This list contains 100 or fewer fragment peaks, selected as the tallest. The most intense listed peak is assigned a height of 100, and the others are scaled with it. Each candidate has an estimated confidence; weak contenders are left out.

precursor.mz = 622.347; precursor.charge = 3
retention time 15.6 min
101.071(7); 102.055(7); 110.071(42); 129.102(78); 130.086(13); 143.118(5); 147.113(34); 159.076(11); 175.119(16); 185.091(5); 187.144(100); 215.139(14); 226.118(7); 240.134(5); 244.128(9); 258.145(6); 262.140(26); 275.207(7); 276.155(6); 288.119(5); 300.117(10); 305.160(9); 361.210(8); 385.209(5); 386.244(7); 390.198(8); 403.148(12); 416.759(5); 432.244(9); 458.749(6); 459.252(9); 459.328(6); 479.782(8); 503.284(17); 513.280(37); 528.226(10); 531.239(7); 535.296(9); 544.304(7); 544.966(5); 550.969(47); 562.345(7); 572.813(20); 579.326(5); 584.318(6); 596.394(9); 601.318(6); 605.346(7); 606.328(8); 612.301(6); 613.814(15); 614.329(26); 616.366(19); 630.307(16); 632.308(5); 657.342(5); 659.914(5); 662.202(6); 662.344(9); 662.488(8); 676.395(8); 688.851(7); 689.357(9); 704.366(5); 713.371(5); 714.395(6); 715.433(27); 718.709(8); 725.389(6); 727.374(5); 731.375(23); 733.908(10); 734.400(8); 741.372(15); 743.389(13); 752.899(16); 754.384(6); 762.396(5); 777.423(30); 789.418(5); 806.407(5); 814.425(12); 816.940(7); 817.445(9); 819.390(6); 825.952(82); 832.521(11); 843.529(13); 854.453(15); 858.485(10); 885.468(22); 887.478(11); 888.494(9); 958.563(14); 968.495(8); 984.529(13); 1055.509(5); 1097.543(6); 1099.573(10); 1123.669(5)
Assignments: imm(H) = 110.071, y1-H2O+ = 129.102, y1-NH3+ = 130.086, y1+ = 147.113, a2+ = 187.144, b2+ = 215.139, y2+ = 275.207, internal-PSD = 300.117, y7++ = 416.759, y4+ = 459.328, internal-PSDID = 528.226, y14+++ = 550.969, y9++ = 562.345, y11++ = 676.395, y12-NH3++ = 725.389, y12++ = 733.908, y13++ = 777.423, y14-H2O++ = 816.940, y14-NH3++ = 817.445, y14++ = 825.952, y7+ = 832.521, y9+ = 1123.669
Sequence: TIPSDIDYKHVHALKK, near certain
Calculated monoisotopic mass: 1864.0207 Da | Intensity explained: 41% | Backbone bonds with an ion: 9 of 15 | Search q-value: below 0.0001 | Source protein: tRNA uridine 5-carboxymethylaminomethyl modification enzyme MnmG (mnmG, B2UQB0) | Residues: 570-585 | Neutral mass: 1864.019 Da | Order not fixed by the main ion series: T1-I2, I6-D7, Y8-K9, H10-H12, A13-L14
Apparently also in the isolation window: TGEDKVIAAVDK, charge 2, m/z 623.34; its peaks: b2+ = 159.076, y2+ = 262.140, b3+ = 288.119, y3+ = 361.210, b4+ = 403.148, y4+ = 432.244, y5+ = 503.284, b5+ = 531.239, y6+ = 616.366, b6+ = 630.307, y7+ = 715.433, b7+ = 743.389, b8+ = 814.425, y8+ = 843.529, b9+ = 885.468, b10+ = 984.529

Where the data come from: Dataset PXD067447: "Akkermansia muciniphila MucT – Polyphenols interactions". Biological source: Akkermansia muciniphila ATCC BAA-835. Experimental condition: strain: MucT (ATCC BAA-835); material: cells; medium: basal medium; treatment: vehicle control; time: 21 h. enzyme=trypsin. Acquisition: HCD on Orbitrap Exploris 480.